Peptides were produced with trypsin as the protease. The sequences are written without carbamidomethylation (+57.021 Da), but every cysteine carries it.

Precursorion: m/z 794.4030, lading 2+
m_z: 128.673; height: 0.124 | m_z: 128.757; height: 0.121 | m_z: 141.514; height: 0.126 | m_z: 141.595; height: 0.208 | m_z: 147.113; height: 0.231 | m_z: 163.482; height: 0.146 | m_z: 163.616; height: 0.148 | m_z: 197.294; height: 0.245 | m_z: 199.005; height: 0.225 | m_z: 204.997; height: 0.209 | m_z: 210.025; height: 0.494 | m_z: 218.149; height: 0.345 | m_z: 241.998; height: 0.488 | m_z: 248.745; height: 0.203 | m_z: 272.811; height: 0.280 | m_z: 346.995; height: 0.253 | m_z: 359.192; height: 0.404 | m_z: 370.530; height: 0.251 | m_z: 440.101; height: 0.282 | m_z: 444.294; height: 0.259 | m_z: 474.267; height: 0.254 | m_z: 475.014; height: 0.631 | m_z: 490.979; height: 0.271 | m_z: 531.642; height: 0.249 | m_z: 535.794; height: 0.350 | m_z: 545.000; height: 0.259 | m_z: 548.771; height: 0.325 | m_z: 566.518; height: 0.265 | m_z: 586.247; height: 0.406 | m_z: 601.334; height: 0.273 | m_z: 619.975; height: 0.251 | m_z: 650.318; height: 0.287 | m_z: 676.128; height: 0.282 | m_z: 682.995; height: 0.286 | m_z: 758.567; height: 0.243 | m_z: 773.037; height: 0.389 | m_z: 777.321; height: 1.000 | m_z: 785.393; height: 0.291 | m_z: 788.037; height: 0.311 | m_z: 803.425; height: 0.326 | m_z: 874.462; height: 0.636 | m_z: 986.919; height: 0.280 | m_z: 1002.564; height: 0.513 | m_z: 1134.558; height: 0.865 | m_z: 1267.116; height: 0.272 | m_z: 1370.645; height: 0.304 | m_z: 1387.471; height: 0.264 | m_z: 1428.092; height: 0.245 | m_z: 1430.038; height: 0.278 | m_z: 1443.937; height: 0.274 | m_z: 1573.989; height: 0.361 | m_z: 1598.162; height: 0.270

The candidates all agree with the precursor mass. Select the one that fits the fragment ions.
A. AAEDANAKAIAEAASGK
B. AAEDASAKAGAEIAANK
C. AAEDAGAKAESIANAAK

The answer is C, AAEDAGAKAESIANAAK.

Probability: 99%
Assigned peaks: {"y(1)": 147.113, "y(2)": 218.149, "y(5)": 474.267, "b(12)-18(2+)": 548.771, "b(7)": 586.247, "y(13)(2+)": 601.334, "b(14)(2+)": 650.318, "b(9)": 785.393, "y(8)": 803.425, "y(9)": 874.462, "y(10)": 1002.564, "b(15)": 1370.645}